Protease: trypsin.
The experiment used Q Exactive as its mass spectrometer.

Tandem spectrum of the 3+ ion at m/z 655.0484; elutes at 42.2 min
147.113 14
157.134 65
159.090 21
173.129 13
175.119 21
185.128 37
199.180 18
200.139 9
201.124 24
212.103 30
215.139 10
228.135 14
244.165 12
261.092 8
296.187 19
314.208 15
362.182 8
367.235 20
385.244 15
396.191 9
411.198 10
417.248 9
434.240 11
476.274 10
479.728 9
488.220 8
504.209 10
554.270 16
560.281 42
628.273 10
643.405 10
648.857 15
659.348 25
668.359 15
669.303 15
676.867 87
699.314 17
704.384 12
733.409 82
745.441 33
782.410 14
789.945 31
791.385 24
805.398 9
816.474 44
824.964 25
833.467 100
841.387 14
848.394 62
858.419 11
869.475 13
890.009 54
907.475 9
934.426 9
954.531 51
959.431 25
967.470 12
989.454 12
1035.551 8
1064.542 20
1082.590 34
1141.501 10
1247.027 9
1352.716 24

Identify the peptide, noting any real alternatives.
AIISLIGNVQHSSLILER
ID confidence: secure

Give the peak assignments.
833.467 -> y(15)++ | 676.867 -> y(12)++ | 733.409 -> y(13)++ | 157.134 -> a(2) | 890.009 -> y(16)++ | 954.531 -> y(8) | 185.128 -> b(2) | 1082.590 -> y(9) | 789.945 -> y(14)++ | 201.124 -> int(IS) | 1352.716 -> y(12) | 175.119 -> y(1) | 367.235 -> b(4)-H2O | 385.244 -> b(4) | 668.359 -> y(12)-NH3++ | 314.208 -> int(IIS) | 228.135 -> int(VQ) | 173.129 -> int(IS-CO) | 200.139 -> int(VQ-CO) | 417.248 -> y(3)

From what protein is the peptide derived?
Aspartokinase 1, chloroplastic (AK1, Q9LYU8), residues 480 to 497.

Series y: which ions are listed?
y1, y3, y8, y9, y12, y13, y14, y15 and y16.